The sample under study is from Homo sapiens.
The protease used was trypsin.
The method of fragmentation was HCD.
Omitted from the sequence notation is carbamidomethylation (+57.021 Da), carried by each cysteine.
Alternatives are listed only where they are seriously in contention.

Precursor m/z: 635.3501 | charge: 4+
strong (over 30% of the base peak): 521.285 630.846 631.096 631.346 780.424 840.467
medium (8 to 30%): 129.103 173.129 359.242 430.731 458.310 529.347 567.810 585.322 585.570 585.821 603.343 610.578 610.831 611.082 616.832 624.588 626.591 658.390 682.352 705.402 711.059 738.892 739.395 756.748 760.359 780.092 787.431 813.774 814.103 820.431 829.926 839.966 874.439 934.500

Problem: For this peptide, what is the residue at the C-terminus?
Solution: Arginine [R].

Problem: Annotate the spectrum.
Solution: prec-NH3⁴⁺ = 631.096, prec-NH3⁴⁺ iso1 = 631.346, y20³⁺ iso1 = 780.424, prec-H2O⁴⁺ = 630.846, y15²⁺ iso1 = 840.467, y21³⁺ iso1 = 814.103, y6 = 658.390, b7²⁺ = 430.731, y20³⁺ = 780.092, y20⁴⁺ iso1 = 585.570, y21⁴⁺ iso1 = 610.831, y15²⁺ = 839.966, y8 = 934.500, b13²⁺ iso1 = 739.395, y5 = 529.347, y7 = 787.431, b13²⁺ = 738.892, y21⁴⁺ iso2 = 611.082, y20⁴⁺ iso2 = 585.821, b12²⁺ = 682.352, b11²⁺ = 616.832, y21³⁺ = 813.774, y4 = 458.310, y20⁴⁺ = 585.322, y21⁴⁺ = 610.578, a2 = 173.129, y3 = 359.242

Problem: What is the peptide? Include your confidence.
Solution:
1) VTAHWHKGTTLMIKFEEAVIAR [99%]